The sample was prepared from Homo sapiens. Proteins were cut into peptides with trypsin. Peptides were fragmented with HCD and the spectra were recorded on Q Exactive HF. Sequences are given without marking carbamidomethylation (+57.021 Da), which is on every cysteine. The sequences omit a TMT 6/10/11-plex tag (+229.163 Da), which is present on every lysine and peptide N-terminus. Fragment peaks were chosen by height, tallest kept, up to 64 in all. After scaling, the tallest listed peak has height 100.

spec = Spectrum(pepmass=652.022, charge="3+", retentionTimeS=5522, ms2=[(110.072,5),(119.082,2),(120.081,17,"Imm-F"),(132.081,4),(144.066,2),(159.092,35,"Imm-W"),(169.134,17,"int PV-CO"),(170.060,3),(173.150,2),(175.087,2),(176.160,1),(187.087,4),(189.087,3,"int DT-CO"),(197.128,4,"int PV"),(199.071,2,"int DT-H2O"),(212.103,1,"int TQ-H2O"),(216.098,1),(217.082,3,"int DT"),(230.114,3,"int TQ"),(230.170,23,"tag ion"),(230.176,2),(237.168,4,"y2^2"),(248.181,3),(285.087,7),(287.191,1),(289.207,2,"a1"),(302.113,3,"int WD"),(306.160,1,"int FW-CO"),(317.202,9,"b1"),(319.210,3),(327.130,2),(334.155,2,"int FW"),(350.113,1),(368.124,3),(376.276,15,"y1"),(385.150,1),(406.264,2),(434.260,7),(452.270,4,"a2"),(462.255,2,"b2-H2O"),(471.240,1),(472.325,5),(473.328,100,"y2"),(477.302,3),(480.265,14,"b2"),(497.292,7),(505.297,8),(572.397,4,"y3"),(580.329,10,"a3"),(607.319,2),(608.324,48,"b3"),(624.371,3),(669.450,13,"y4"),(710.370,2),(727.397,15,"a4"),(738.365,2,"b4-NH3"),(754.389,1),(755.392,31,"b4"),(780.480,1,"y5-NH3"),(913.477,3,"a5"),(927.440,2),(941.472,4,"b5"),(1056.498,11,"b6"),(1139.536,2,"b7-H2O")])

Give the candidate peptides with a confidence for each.
SYQFWDTQPVPK
Estimated probability: 99%